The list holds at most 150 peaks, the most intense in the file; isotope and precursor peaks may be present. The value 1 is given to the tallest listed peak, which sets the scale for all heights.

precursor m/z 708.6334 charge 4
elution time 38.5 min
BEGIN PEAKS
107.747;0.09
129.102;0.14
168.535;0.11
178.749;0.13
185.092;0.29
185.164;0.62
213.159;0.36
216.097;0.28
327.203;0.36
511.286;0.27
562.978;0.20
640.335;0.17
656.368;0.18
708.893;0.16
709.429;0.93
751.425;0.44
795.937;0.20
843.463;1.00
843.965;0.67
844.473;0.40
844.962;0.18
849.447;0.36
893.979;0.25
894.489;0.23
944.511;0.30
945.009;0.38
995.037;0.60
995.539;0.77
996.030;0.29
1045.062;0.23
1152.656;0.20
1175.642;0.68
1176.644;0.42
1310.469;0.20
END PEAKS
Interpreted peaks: 849.45 (y7), 1175.64 (y10 +PTK), 751.43 (y13^2+ +PTK), 893.98 (y16^2+ +TPS), 995.04 (y18^2+ +TT), 213.16 (b2 +VL), 327.20 (b3 +N), 843.46 (b8), 944.51 (b9 +T), 511.29 (b5-18), 185.16 (a2), 185.09 (internal PS), 216.10 (internal NT), 844.47 (b8 iso1), 894.49 (y16^2+ iso1), 995.54 (y18^2+ iso1), 1176.64 (y10 iso1)
Matches: {"VLNTTTNVTTTPSPTKPTKPETFISR": 0.90}
Molecular formula: C124H207N33O42
Monoisotopic mass: 2830.5076 Da
Mass error: -1.1 ppm
Bond coverage: 8 of 25
Cleavage: one end was not made by the enzyme
Order taken from the database: V1-L2, T4-V8, T11-S13, P14-K16, P17-K19, P20-R26

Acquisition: In terms of species, the sample is from Arabidopsis thaliana. Sample details: material: seedlings; time: 1 week old; genotype: wild type; treatment: GFP-Trap pull-down; extract: GFP-Trap immunoprecipitate, on-bead digest. Peptides were generated by digestion with trypsin. Which instrument and fragmentation? Orbitrap Eclipse and HCD.